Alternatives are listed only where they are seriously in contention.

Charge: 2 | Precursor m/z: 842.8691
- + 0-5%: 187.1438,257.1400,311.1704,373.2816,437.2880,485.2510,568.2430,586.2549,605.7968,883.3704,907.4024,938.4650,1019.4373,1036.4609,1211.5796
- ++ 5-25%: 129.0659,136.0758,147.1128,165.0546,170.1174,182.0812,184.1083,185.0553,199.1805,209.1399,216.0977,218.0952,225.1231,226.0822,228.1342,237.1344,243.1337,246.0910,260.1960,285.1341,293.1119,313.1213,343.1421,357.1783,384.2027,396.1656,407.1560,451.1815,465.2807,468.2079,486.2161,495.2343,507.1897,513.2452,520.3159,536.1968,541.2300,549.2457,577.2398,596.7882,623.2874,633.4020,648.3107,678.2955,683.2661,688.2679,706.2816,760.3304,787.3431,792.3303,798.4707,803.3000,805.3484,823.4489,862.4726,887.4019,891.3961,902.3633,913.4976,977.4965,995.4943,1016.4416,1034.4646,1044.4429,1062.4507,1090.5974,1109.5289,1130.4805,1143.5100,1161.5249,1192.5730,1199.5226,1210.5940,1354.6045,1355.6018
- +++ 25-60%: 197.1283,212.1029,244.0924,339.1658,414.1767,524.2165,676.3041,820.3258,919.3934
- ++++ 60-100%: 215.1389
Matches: {"EINEYEFHVPNMY": "near certain"}
Molecular formula: C77H105N17O24S | Mass error: -0.2 ppm | Explained intensity: 45% | Cleavages seen: 10 of 12 | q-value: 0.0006 | Source protein: Larval serum protein 1 alpha chain (Lsp1alpha, P11995) | Organism: Drosophila melanogaster | Neutral mass: 1683.724 Da
Fragment ions: imm(Y) at 136.0758, y1 at 182.0812, a2 at 215.1389, b2-H2O at 225.1231, b2 at 243.1337, VPN internal at 311.1704, y2 at 313.1213, b3-H2O at 339.1658, PNM internal at 343.1421, b3 at 357.1783, FHV internal at 384.2027, EFH-H2O internal at 396.1656, NEY internal at 407.1560, EFH internal at 414.1767, b4-H2O at 468.2079, b4 at 486.2161, y4-NH3 at 507.1897, EFHV internal at 513.2452, y4 at 524.2165, NEYE internal at 536.1968, YEFH internal at 577.2398, y5 at 623.2874, b11-NH3(2+) at 678.2955, y6 at 760.3304, y7 at 907.4024, y8-NH3 at 1019.4373, y8 at 1036.4609, b8-H2O at 1044.4429, b8 at 1062.4507, b9-H2O at 1143.5100, b9 at 1161.5249, y9 at 1199.5226, b11-H2O at 1354.6045, b11-NH3 at 1355.6018

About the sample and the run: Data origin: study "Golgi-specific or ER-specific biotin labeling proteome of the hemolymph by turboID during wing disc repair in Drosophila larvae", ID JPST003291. Species of origin: Drosophila melanogaster. Recorded for this sample: material: larval hemolymph; genotype: fat body Mgat2-V5-TurboID (Golgi-targeted); treatment: wing disc ablation. Cleavage enzyme: trypsin. MS2 spectra: HCD, acquired on Q Exactive.